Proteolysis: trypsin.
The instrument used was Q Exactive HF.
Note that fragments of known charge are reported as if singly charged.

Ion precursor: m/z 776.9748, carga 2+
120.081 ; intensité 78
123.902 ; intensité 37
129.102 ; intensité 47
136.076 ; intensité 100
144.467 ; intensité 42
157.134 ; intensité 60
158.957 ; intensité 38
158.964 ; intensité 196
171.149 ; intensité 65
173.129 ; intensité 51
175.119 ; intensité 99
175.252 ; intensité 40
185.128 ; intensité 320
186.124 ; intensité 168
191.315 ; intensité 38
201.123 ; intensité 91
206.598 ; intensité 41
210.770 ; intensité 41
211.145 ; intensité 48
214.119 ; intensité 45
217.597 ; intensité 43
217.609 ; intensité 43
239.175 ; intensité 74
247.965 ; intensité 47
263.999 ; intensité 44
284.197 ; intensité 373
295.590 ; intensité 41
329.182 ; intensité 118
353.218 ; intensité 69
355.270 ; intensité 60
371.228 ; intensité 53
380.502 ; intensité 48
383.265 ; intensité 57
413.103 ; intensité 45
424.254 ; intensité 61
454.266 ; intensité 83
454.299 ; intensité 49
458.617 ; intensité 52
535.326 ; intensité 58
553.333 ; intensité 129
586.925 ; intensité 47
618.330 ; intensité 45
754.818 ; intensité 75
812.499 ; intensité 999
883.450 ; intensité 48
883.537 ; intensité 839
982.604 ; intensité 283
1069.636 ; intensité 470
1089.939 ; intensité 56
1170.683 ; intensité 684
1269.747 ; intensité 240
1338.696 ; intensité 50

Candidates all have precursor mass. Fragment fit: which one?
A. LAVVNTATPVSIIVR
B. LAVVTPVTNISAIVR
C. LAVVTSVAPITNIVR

LAVVTSVAPITNIVR, option C. Series b and y, matched ions: 6 for A, 8 for B and 11 for C.

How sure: near certain, 99%
Fragment assignments:
y7: 812.499
y8: 883.537
y11: 1170.683
y10: 1069.636
b3: 284.197
b2: 185.128
y9: 982.604
y12: 1269.747
b6-H2O: 553.333
ITN internal: 329.182
y1: 175.119
VT internal: 201.123
a4: 355.270
a2: 157.134
y10²⁺: 535.326
b4: 383.265
AVVT internal: 371.228
VT-CO internal: 173.129
PI internal: 211.145